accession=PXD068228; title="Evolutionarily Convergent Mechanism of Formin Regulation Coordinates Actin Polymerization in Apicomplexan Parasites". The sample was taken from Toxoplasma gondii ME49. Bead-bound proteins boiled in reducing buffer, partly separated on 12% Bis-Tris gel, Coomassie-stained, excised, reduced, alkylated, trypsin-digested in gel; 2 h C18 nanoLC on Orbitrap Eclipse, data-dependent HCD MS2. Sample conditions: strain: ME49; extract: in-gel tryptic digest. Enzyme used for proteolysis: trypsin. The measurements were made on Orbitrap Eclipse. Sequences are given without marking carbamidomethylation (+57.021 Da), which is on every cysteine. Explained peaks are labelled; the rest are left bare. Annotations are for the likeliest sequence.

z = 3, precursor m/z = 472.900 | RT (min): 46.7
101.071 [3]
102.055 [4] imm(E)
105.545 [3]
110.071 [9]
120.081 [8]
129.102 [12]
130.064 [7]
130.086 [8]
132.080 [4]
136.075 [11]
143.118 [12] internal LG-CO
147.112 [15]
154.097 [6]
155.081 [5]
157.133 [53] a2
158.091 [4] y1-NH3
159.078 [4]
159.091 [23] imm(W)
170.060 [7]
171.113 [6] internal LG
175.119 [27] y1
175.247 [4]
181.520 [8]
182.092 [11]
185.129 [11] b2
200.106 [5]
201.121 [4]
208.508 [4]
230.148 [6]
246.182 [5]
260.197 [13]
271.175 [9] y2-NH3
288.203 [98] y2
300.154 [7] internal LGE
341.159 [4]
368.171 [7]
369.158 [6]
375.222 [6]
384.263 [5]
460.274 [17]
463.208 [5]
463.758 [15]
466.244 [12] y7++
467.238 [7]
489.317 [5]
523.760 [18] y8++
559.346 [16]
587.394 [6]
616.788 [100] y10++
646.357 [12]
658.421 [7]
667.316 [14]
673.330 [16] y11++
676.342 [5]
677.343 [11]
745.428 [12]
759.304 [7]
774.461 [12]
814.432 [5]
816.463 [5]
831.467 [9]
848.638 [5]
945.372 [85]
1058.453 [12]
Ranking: {"ALGEDREWGDLR": "very high"}
Backbone bonds with an ion: 6 of 11; Residues the ladder does not order: G3-E4, R6-D10
Likely interfering peptide: QAWVAEIK (2+, m/z 472.76): y1 147.112, b2 200.106, y2 260.197, y4 460.274, y5 559.346, y6 745.428, y7 816.463